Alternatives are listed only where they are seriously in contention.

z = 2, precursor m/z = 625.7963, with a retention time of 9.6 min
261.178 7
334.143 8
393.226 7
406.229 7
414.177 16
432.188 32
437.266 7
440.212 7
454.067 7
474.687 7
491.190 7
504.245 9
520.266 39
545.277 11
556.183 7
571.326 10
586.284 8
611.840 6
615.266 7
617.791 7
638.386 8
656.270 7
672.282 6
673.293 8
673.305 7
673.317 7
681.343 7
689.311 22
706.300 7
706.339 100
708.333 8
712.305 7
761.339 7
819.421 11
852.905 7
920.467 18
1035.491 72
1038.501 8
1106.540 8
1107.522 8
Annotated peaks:
  706.339 y5
  819.421 y6 +L
  920.467 y7 +T
  1035.491 y8 +D
  1106.540 y9 +A
  689.311 y5-NH3
Peptide call: [Carbamidomethyl]-SADTLWNMQK
Confidence: moderate

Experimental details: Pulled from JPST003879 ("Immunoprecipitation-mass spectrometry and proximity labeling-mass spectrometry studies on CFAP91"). The sample was sourced from Mus musculus. Recorded for this sample: method: nanoLC-MS/MS, timsTOF Pro. Digestion protease: trypsin.